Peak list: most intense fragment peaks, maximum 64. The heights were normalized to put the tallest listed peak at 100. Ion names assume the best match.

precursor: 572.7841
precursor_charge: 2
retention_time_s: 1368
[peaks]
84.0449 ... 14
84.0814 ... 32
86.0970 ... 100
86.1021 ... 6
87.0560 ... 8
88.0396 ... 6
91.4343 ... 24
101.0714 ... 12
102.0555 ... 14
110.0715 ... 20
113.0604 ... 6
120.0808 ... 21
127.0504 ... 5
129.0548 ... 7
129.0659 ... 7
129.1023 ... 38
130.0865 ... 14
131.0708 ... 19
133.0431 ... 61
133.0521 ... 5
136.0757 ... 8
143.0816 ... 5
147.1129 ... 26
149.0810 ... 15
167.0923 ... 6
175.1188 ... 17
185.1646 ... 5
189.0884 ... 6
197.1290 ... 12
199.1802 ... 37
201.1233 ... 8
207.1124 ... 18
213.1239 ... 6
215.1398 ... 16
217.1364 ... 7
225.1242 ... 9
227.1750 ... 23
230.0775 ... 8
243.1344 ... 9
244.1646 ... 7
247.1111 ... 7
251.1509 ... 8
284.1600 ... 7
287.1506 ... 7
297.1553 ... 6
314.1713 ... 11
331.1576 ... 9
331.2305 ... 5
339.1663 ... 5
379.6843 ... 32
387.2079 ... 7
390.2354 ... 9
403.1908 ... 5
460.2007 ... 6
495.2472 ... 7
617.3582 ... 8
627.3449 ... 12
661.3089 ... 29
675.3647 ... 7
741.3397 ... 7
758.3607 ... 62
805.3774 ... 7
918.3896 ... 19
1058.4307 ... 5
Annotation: 175.12 is y1, 661.31 is y5, 331.16 is y5²⁺, 758.36 is y6, 379.68 is y6²⁺, 918.39 is y7, 227.18 is b2, 387.21 is b3, 741.34 is b6, 199.18 is a2, 84.04 is Q-NH3 immonium, 86.10 is L/I immonium, 101.07 is Q immonium, 133.04 is C(cam) immonium
Proposed peptide: ILC[Carbamidomethyl]PPC[Carbamidomethyl]TQR - 0.99
Mods: carbamidomethylation on C3 and carbamidomethylation on C6
Molecular formula: C47H81N15O14S2
Bonds covered: 5 of 8
Organism: Mus musculus

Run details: Organism(s): Mus musculus. Proximity labelling study identifying proteins near mitofusin 2: biotinylated proteins from mouse B16F10 melanoma cells stably expressing TurboID-MFN2 were enriched on streptavidin beads and analysed by proteomics. Conditions of this sample: strain: B16F10; material: cells; genotype: stable expression of TurboID-MFN2; extract: streptavidin pull-down of biotinylated proteins. The proteins underwent trypsin digestion. The peptide ions were fragmented by HCD; the mass spectrometer was Q Exactive.